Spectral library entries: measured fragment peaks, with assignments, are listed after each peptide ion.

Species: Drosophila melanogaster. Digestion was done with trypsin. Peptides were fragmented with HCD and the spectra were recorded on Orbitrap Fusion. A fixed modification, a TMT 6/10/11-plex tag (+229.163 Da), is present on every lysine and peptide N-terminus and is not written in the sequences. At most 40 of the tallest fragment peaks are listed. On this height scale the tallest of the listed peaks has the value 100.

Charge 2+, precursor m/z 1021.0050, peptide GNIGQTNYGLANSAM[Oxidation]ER
175.119	30	y1
230.170	46	whole tag
248.181	16	?
287.192	15	b1
304.161	9	y2
373.239	15	a2
376.276	8	?
401.234	37	b2
463.307	10	?
486.323	28	a3
514.318	20	b3
571.340	13	b4
588.366	7	?
649.387	8	?
671.404	10	a5
699.398	18	b5
730.348	7	y7-CH4SO
800.446	10	b6
900.453	11	y9-CH4SO
914.489	18	b7
945.988	6	?
946.486	16	?
967.491	6	?
980.494	15	?
980.993	22	?
989.003	46	p-CH4SO²⁺
989.504	100	p-CH4SO²⁺ isotope
1049.557	7	?
1063.516	7	y10-CH4SO
1078.555	6	?
1134.573	12	b9
1177.557	7	y11-CH4SO
1247.662	7	b10
1248.665	7	b10 isotope
1278.605	9	y12-CH4SO
1463.685	16	y14-CH4SO
1464.688	17	y14-CH4SO isotope
1748.840	6	?
1819.870	12	?
1820.873	17	?
Reliability: very high

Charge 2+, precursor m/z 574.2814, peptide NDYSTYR
136.076	66	imm Y
158.092	23	y1-NH3
175.119	80	y1
206.092	14	?
230.170	44	whole tag
237.123	12	?
316.218	7	a1
321.155	28	y2-NH3
334.139	6	?
338.182	12	y2
344.212	18	b1
387.255	9	?
422.203	7	y3-NH3
439.229	6	y3
459.239	100	b2
526.261	10	y4
552.269	12	?
565.277	12	p-H2O²⁺
565.769	11	p-NH3²⁺
594.308	7	a3
622.303	36	b3
645.298	5	?
671.314	6	y5-H2O
681.340	12	a4
689.325	91	y5
709.335	47	b4
719.377	5	?
766.357	14	?
782.388	22	a5
792.372	28	b5-H2O
804.352	14	y6
810.383	42	b5
918.395	15	?
945.451	9	?
972.409	7	?
973.398	7	?
975.415	8	?
989.432	39	?
990.431	68	?
992.439	61	?
Reliability: very high

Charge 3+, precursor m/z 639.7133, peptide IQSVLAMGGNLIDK
172.072	4	int GN
189.069	4	int MG
200.140	5	?
229.093	10	int GGN
230.170	29	whole tag
315.259	4	a1
320.205	6	?
329.210	7	?
342.177	6	int GGNL
343.254	10	b1
360.134	6	int MGGN
376.276	68	y1
385.752	11	?
410.240	6	?
421.271	8	?
471.313	13	b2
491.303	100	y2
504.335	4	?
530.350	4	a3
540.335	10	b3-H2O
558.345	36	b3
604.387	79	y3
629.419	14	a4
657.380	4	?
657.414	77	b4
657.878	6	?
717.472	11	y4
770.498	67	b5
804.482	4	?
841.535	76	b6
888.536	4	y6
928.531	6	y7-NH3
945.556	8	y7
972.576	11	b7
1029.597	5	b8
1030.600	5	b8 isotope
1086.619	6	b9
1087.622	6	b9 isotope
1200.662	7	b10
1201.664	9	b10 isotope
Reliability: very high

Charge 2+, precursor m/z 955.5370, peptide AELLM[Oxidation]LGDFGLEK
120.081	14	imm F
188.159	6	?
230.170	100	whole tag
248.180	7	?
273.212	16	a1
301.206	27	b1
376.275	60	y1
402.254	22	a2
430.249	75	b2
455.270	16	?
457.296	11	?
505.317	28	y2
515.337	25	a3
543.333	63	b3
618.401	12	y3
628.422	19	a4
656.416	67	b4
675.422	24	y4
739.453	44	b5-CH4SO
803.451	13	b5
822.490	59	y5
852.538	15	b6-CH4SO
860.470	7	?
888.499	16	?
909.534	12	?
923.538	99	p-CH4SO²⁺
937.517	13	y6
948.025	6	?
994.537	43	y7
1022.616	8	?
1024.585	37	b8-CH4SO
1107.623	26	y8
1162.559	6	?
1190.658	34	y9-CH4SO
1228.676	8	b10-CH4SO
1303.746	17	y10-CH4SO
1416.823	6	y11-CH4SO
1470.798	8	b12-CH4SO
1687.939	8	?
1688.941	17	?
Reliability: very high

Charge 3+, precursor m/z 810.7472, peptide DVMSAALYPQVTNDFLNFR
120.081	9	imm F
136.075	39	imm Y
169.097	6	?
175.119	9	y1
198.123	6	int PQ-CO
226.118	35	int PQ
230.170	16	whole tag
325.186	9	int PQV
345.196	11	b1
376.275	11	?
416.270	6	a2
433.295	6	?
436.229	6	y3
444.264	11	b2
504.333	7	?
549.313	5	y4
575.305	13	b3
596.359	7	?
644.325	10	b4-H2O
662.336	19	b4
696.381	30	y5
705.378	6	a5
715.362	9	b5-H2O
733.373	48	b5
776.415	7	a6
804.410	100	b6
875.481	7	?
875.982	12	?
889.500	7	a7
917.494	39	b7
925.450	9	y7
1018.518	6	?
1019.521	10	?
1026.497	25	y8
1080.557	5	b8
1081.560	5	b8 isotope
1125.565	20	y9
1254.629	6	?
1350.677	27	y11
1351.678	33	y11 isotope
Reliability: very high